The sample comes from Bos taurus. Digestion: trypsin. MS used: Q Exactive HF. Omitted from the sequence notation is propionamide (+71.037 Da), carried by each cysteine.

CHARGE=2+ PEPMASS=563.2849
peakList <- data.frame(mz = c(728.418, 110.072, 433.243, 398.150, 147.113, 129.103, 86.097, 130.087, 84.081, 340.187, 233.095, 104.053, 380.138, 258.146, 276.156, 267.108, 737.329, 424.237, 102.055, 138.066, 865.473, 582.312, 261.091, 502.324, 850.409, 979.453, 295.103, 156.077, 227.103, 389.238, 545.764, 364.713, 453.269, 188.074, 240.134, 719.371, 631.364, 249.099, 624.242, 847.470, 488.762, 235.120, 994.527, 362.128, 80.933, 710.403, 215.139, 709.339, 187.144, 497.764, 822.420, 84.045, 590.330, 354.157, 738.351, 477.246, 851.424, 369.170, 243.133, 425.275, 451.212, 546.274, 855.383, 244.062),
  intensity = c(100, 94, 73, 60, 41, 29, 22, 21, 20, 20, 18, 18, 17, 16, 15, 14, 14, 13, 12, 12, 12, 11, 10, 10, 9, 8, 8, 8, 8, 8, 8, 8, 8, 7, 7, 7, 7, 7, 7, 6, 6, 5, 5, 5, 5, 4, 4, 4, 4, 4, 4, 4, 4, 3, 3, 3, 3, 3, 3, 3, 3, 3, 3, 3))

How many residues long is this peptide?
Length: 9 residues.

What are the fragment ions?
Imm-E-H2O (84.045) | Imm-K-NH3 (84.081) | Imm-L/I (86.097) | Imm-E (102.055) | Imm-M (104.053) | Imm-H (110.072) | y1-H2O+ (129.103) | y1-NH3+ (130.087) | y1+ (147.113) | internal-EL-CO (215.139) | internal-PE (227.103) | a2+ (233.095) | internal-HP (235.120) | internal-EL (243.133) | internal-EH-H2O (249.099) | y2-H2O+ (258.146) | b2+ (261.091) | internal-EH (267.108) | y2+ (276.156) | internal-PEL (340.187) | y6++ (364.713) | b6++ (369.170) | b3-H2O+ (380.138) | y3+ (389.238) | b3+ (398.150) | y7-H2O++ (424.237) | y7++ (433.243) | internal-PELL (453.269) | internal-HPEL (477.246) | y8-H2O++ (488.762) | y8++ (497.764) | y4+ (502.324) | internal-PELLE (582.312) | b5+ (624.242) | y5+ (631.364) | a6+ (709.339) | y6-H2O+ (710.403) | y6+ (728.418) | b6+ (737.329) | a7+ (822.420) | y7-H2O+ (847.470) | b7+ (850.409) | y7+ (865.473) | b8+ (979.453) | y8+ (994.527)

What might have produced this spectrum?
MEHPELLEK
Confidence in the match: very high, 99%

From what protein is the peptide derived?
Glutathione S-transferase kappa (GSTK1, A0AAA9TW47), residues 108 to 116.

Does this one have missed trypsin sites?
Missed sites: 0.